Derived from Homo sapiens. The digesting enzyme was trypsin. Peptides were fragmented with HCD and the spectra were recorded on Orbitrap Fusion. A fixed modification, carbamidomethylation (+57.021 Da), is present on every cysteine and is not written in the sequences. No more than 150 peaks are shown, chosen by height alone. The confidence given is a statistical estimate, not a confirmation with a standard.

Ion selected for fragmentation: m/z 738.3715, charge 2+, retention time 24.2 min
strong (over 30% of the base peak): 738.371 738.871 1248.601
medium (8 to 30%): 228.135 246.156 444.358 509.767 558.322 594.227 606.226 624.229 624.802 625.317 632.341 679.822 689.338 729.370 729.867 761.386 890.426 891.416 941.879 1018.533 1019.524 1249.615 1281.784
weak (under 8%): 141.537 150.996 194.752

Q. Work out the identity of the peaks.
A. 246.156 -> y2 +AR, 632.341 -> y5 +KEE, 761.386 -> y6 +E, 890.426 -> y7 +E, 1018.533 -> y8 +K, 509.767 -> y8^2+, 1248.601 -> y10 +TE, 624.802 -> y10^2+, 228.135 -> b2 +VQ, 679.822 -> y11-H2O^2+, 729.370 -> prec-H2O^2+, 729.867 -> prec-NH3^2+, 738.371 -> prec^2+, 738.871 -> prec^2+ 13C, 1249.615 -> y10 13C

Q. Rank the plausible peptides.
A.
- VQTEKEEKEEAR [99%]

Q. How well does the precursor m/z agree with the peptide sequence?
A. From the calculated m/z, 738.3705, an error of +1.4 ppm follows.

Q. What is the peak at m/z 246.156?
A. The peak at m/z 246.156 is assigned to y2, which represents the last 2 residues (AR), charge 1+.

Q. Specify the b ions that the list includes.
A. b2.